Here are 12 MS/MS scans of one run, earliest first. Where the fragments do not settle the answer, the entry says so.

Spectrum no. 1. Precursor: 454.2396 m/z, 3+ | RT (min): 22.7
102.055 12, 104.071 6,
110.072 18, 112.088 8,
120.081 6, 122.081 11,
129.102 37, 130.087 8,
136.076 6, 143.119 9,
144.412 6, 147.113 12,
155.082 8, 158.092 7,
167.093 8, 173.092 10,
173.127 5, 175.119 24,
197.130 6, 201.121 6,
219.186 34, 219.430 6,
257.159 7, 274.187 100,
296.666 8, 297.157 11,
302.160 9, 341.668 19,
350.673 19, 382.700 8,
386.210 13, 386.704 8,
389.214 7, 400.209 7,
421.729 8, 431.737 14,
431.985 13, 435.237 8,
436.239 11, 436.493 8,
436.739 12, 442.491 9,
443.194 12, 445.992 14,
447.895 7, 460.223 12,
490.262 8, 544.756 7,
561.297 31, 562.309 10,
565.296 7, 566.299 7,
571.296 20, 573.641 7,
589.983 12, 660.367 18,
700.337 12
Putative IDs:
1) DRNGKEVATDVR via the M+1 peak, probability 0.99
Formula: C54H94N20O21
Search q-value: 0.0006
Annotated peaks: {"175.119": "y1", "274.187": "y2", "389.214": "y3", "490.262": "y4", "561.297": "y5", "660.367": "y6", "571.296": "b5", "700.337": "b6", "350.673": "b6²⁺", "400.209": "b7²⁺", "158.092": "y1-NH3", "257.159": "y2-NH3", "341.668": "b6-H2O²⁺", "155.082": "int. AT-H2O", "173.092": "int. AT", "102.055": "imm(E)", "112.088": "imm(R-NH3)"}

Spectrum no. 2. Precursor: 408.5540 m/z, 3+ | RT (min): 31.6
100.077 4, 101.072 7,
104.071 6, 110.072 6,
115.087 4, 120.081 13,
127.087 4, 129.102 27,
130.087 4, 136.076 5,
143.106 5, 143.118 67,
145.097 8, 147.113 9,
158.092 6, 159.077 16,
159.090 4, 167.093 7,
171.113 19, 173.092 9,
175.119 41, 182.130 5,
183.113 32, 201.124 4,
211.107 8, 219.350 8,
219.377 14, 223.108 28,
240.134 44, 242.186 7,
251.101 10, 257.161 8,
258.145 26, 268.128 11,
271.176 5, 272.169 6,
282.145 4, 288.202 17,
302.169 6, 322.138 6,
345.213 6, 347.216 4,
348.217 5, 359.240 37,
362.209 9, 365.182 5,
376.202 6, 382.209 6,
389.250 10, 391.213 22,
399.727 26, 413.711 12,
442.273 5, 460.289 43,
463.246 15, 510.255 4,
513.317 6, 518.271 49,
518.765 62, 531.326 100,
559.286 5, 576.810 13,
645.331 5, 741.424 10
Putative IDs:
1) AVQVH(+57.02)QDTLR, probability 0.55
2) AVQVHQD(+57.02)TLR, probability 0.15
The fragments leave the site open.
Annotated peaks, taking the likeliest candidate: {"175.119": "y1", "288.202": "y2", "389.250": "y3", "413.711": "y6²⁺", "463.246": "y7²⁺", "576.810": "y9²⁺", "171.113": "b2", "158.092": "y1-NH3", "518.271": "y8-H2O²⁺", "518.765": "y8-NH3²⁺", "282.145": "b3-NH3", "143.118": "a2", "271.176": "a3", "101.072": "imm(Q)", "110.072": "imm(H)"}

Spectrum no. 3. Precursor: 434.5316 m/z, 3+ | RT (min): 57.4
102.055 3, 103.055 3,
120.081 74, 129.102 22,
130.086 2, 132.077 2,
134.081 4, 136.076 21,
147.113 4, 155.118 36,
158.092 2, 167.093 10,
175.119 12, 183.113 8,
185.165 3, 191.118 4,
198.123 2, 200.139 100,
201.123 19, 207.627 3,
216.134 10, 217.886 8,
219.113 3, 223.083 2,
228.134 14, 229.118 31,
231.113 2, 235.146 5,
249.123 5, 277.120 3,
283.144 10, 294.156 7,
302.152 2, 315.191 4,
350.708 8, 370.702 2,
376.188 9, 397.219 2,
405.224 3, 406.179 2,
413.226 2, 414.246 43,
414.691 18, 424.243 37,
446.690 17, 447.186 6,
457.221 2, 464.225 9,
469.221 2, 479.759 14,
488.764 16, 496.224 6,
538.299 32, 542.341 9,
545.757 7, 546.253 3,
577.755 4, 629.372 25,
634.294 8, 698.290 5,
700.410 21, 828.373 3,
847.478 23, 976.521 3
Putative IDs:
1) FYVH(+57.02)NDM(+15.99)FR, probability 0.40
Annotated peaks: {"175.119": "y1", "469.221": "y3", "698.290": "y5", "446.690": "y6²⁺", "496.224": "y7²⁺", "577.755": "y8²⁺", "158.092": "y1-NH3", "405.224": "y3-CH4SO", "634.294": "y5-CH4SO", "828.373": "y6-CH4SO", "414.691": "y6-CH4SO²⁺", "464.225": "y7-CH4SO²⁺", "545.757": "y8-CH4SO²⁺", "283.144": "a2", "120.081": "imm(F)", "136.076": "imm(Y)"}

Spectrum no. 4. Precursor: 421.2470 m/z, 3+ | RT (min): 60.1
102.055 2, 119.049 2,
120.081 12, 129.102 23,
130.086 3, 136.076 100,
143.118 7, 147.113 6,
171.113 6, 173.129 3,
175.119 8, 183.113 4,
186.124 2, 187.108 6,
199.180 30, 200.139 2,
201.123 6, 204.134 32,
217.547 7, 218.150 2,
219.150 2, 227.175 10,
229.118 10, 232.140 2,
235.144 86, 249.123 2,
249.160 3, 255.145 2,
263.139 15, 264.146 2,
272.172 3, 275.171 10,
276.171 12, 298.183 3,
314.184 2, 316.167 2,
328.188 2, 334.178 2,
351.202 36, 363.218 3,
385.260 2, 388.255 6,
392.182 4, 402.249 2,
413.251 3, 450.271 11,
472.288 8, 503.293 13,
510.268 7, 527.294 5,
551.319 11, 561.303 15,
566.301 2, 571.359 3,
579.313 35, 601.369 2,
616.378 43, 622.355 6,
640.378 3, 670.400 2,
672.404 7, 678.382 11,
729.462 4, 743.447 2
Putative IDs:
1) KANVNLAYLGAK, probability 0.99
Formula: C57H96N16O16
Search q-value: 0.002
Annotated peaks: {"147.113": "y1", "218.150": "y2", "275.171": "y3", "388.255": "y4", "551.319": "y5", "622.355": "y6", "200.139": "b2", "314.184": "b3", "413.251": "b4", "527.294": "b5", "640.378": "b6", "129.102": "y1-H2O", "130.086": "y1-NH3", "201.123": "y2-NH3", "183.113": "b2-NH3", "510.268": "b5-NH3", "255.145": "b5-H2O²⁺", "334.178": "int. YLG", "136.076": "imm(Y)"}

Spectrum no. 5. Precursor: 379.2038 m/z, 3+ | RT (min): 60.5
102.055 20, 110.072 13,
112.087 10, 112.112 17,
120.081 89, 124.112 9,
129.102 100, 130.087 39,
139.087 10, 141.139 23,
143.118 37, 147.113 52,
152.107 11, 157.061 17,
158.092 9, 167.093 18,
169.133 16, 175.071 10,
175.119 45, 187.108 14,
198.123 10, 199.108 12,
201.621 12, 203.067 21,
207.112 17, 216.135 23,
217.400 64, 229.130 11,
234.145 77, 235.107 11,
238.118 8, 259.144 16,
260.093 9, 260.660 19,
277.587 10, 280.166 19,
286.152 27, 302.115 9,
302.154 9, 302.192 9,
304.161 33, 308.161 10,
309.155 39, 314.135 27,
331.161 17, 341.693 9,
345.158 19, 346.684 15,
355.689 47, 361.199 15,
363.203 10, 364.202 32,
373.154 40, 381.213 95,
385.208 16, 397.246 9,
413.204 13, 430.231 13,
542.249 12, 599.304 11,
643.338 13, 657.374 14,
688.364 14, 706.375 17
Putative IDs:
1) KSDVET(-18.01)IFSK, probability 0.55
2) KSDVE(-18.01)TIFSK, probability 0.30
The fragments leave the site open.
Annotated peaks, taking the likeliest candidate: {"147.113": "y1", "234.145": "y2", "381.213": "y3", "706.375": "y6", "216.135": "b2", "331.161": "b3", "430.231": "b4", "129.102": "y1-H2O", "130.087": "y1-NH3", "363.203": "y3-H2O", "280.166": "y5-H2O²⁺", "688.364": "y6-H2O", "198.123": "b2-H2O", "199.108": "b2-NH3", "314.135": "b3-NH3", "413.204": "b4-NH3", "542.249": "b5-NH3", "102.055": "imm(E)", "120.081": "imm(F)"}

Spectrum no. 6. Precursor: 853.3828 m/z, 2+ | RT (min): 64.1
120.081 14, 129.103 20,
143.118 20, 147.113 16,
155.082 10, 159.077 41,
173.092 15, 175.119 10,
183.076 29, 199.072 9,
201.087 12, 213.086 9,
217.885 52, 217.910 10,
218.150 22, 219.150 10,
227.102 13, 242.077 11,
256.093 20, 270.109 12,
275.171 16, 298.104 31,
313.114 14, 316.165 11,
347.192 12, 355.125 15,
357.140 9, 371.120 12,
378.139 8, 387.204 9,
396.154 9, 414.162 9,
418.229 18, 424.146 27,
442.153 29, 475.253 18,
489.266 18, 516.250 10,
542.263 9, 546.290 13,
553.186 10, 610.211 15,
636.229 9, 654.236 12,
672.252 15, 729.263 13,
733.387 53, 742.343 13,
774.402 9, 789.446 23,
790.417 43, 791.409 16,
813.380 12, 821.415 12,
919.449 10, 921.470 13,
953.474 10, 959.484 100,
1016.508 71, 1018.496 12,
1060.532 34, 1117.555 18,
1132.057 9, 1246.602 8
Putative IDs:
1) EADGSETPE(+57.02)PFAAEAK, probability 0.60
2) EADGSE(+57.02)TPEPFAAEAK, probability 0.10
The fragments leave the site open.
Annotated peaks, taking the likeliest candidate: {"147.113": "y1", "218.150": "y2", "347.192": "y3", "418.229": "y4", "489.266": "y5", "733.387": "y7", "919.449": "y8", "1016.508": "y9", "1117.555": "y10", "1246.602": "y11", "201.087": "b2", "129.103": "y1-H2O", "183.076": "b2-H2O", "298.104": "b3-H2O", "355.125": "b4-H2O", "442.153": "b5-H2O", "672.252": "b7-H2O", "173.092": "a2", "316.165": "int. PFA", "387.204": "int. PFAA", "120.081": "imm(F)"}

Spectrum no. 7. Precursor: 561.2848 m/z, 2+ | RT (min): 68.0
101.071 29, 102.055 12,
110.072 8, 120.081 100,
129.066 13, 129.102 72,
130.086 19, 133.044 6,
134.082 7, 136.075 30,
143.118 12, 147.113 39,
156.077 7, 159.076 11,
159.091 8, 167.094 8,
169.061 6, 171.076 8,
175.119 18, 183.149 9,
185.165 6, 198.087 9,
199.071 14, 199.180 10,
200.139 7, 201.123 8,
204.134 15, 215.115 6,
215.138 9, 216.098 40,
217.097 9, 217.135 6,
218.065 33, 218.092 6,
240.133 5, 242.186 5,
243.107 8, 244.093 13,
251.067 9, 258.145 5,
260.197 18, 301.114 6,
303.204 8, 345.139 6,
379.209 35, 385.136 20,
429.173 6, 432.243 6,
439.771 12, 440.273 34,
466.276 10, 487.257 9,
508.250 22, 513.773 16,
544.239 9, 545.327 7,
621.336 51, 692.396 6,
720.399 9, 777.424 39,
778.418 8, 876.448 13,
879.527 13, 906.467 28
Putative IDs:
1) TNEGVIE(+57.02)FR, probability 0.45
Annotated peaks: {"175.119": "y1", "508.250": "y3", "621.336": "y4", "720.399": "y5", "777.424": "y6", "906.467": "y7", "216.098": "b2", "345.139": "b3", "198.087": "b2-H2O", "199.071": "b2-NH3", "385.136": "b4-NH3", "301.114": "int. NEG", "102.055": "imm(E)", "120.081": "imm(F)"}

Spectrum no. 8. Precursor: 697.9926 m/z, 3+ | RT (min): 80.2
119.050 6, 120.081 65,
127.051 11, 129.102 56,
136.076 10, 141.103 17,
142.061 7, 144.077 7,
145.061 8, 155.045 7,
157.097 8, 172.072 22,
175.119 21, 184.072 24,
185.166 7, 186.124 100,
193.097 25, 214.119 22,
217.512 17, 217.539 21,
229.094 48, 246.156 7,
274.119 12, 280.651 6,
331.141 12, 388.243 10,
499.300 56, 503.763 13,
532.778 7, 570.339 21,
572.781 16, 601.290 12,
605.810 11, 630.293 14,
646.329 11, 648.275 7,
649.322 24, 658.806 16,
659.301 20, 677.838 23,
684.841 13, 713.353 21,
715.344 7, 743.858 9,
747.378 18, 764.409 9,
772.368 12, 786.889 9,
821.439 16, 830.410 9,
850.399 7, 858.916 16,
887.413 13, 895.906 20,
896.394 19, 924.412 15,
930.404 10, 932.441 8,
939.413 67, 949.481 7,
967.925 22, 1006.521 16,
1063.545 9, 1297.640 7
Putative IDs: not identified

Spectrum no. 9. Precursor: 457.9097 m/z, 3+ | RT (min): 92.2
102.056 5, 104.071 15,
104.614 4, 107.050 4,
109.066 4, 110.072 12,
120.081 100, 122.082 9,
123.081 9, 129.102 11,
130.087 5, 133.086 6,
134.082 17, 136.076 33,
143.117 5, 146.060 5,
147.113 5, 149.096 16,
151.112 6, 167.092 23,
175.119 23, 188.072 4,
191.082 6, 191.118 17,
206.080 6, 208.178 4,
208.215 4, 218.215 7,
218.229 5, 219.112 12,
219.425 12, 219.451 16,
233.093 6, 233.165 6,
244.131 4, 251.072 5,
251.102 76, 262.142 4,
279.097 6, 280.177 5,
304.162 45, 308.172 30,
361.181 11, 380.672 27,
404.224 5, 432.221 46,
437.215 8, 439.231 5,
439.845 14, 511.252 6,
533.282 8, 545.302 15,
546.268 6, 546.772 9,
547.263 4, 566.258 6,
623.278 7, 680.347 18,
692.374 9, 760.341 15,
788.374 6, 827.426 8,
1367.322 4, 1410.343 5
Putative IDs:
1) H(+57.02)LPGAFFLGAER, probability 0.60
2) (+57.02)-HLPGAFFLGAER, probability 0.15
The fragments leave the site open.
Annotated peaks, taking the likeliest candidate: {"175.119": "y1", "304.162": "y2", "432.221": "y4", "545.302": "y5", "692.374": "y6", "308.172": "b2", "533.282": "b5", "680.347": "b6", "827.426": "b7", "167.092": "a1", "280.177": "a2", "191.118": "int. AF-CO", "219.112": "int. AF", "102.056": "imm(E)", "110.072": "imm(H)", "120.081": "imm(F)"}

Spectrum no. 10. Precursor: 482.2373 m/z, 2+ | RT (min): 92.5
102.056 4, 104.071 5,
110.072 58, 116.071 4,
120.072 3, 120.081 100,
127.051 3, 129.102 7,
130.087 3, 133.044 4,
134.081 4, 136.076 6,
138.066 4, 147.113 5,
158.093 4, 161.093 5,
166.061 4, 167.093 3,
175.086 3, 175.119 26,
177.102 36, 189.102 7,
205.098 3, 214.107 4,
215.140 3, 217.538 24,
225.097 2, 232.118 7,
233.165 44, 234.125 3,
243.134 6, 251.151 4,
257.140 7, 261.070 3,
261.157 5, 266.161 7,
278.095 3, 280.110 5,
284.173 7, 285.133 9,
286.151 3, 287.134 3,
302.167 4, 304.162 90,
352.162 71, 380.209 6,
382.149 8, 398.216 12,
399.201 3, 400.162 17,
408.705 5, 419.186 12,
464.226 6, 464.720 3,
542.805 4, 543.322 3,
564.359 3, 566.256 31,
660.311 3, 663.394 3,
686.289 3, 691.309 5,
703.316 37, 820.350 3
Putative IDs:
1) FIHFDER, probability 0.99
Formula: C45H62N12O12
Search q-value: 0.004
Annotated peaks: {"175.119": "y1", "304.162": "y2", "419.186": "y3", "566.256": "y4", "703.316": "y5", "352.162": "y5²⁺", "408.705": "y6²⁺", "261.157": "b2", "398.216": "b3", "660.311": "b5", "158.093": "y1-NH3", "286.151": "y2-H2O", "287.134": "y2-NH3", "686.289": "y5-NH3", "380.209": "b3-H2O", "233.165": "a2", "251.151": "int. IH", "257.140": "int. HF-CO", "285.133": "int. HF", "400.162": "int. HFD", "102.056": "imm(E)", "110.072": "imm(H)", "120.081": "imm(F)"}

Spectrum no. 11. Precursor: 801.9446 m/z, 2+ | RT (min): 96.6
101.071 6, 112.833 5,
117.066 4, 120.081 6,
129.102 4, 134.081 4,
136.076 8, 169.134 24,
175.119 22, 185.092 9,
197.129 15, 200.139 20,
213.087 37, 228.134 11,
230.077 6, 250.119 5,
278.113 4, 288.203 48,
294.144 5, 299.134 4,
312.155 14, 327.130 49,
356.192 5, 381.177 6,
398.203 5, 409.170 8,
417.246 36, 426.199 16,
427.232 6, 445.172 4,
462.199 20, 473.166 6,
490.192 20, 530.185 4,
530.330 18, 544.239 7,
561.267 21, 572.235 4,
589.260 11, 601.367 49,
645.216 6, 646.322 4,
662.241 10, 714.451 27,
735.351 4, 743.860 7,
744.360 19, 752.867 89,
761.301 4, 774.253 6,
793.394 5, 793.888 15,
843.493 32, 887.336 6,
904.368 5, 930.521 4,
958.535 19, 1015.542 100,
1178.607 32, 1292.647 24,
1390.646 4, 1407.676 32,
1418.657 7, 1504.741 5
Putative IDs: unidentified

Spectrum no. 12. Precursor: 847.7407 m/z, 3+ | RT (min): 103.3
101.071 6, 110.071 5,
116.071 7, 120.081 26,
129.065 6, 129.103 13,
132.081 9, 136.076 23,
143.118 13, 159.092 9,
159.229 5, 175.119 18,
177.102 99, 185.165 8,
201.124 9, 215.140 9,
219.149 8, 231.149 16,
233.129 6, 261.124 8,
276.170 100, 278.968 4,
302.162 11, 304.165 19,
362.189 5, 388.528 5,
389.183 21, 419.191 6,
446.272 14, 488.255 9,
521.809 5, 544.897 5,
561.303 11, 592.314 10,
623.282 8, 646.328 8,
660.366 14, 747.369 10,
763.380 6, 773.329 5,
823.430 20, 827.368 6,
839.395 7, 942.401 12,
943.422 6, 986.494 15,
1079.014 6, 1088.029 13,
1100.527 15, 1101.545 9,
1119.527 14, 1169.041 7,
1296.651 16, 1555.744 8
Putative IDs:
1) (+57.02)-FVDGLM(+15.99)IHSGDPVNYYVDTAVR, probability 0.80
Annotated peaks: {"175.119": "y1", "446.272": "y4", "561.303": "y5", "660.366": "y6", "823.430": "y7", "1100.527": "y9", "1296.651": "y11", "1119.527": "y20²⁺", "1169.041": "y21²⁺", "304.165": "b2", "419.191": "b3", "986.494": "b8", "623.282": "b11²⁺", "1555.744": "b14", "177.102": "a1", "276.170": "a2", "110.071": "imm(H)", "120.081": "imm(F)", "136.076": "imm(Y)"}

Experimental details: Sample: Homo sapiens. UV crosslinking, oligo-dT capture, RNase A elution, acetone precipitation, urea denaturation, reduction/alkylation, Lys-C/trypsin digestion, C18 StageTip; EASY-nLC 1000, 50 cm C18 column, 100-min gradient, Q Exactive HF-X, DDA top 12 HCD, positive mode. Proteolytic enzyme: trypsin. Fragmentation type: HCD.